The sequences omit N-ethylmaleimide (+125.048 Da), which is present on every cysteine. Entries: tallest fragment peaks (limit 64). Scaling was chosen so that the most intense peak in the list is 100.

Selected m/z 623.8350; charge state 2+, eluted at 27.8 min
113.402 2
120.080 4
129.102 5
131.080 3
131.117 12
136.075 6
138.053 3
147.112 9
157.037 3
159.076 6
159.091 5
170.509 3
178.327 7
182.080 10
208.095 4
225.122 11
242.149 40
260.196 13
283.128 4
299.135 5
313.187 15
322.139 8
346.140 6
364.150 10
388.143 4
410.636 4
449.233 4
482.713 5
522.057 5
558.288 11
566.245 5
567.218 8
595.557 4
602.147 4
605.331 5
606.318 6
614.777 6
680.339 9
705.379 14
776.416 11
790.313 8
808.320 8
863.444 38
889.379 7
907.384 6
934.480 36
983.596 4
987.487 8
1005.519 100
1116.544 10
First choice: LQAASAESQTLK (0.99)
Chemical formula: C52H91N15O20
Calculated monoisotopic mass: 1245.6565 Da
Matched intensity: 62%
Bond coverage: 7 of 11
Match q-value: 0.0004
What each peak is:
  129.102 y1-18
  131.080 int. AS-28
  147.112 y1
  159.076 int. AS
  225.122 b2-17
  242.149 b2
  260.196 y2
  313.187 b3
  558.288 y11-18^2
  705.379 y6
  776.416 y7
  863.444 y8
  934.480 y9
  1005.519 y10
  1116.544 y11-17

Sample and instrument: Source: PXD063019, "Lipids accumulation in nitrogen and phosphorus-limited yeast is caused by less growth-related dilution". The study's record names Yarrowia lipolytica and Rhodotorula toruloides. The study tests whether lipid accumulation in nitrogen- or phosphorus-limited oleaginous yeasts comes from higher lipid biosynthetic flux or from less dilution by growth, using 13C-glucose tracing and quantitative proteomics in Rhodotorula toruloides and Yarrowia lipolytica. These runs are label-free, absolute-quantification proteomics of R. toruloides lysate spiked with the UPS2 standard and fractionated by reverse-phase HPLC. Protease for the digest: trypsin. MS/MS fragmentation: HCD.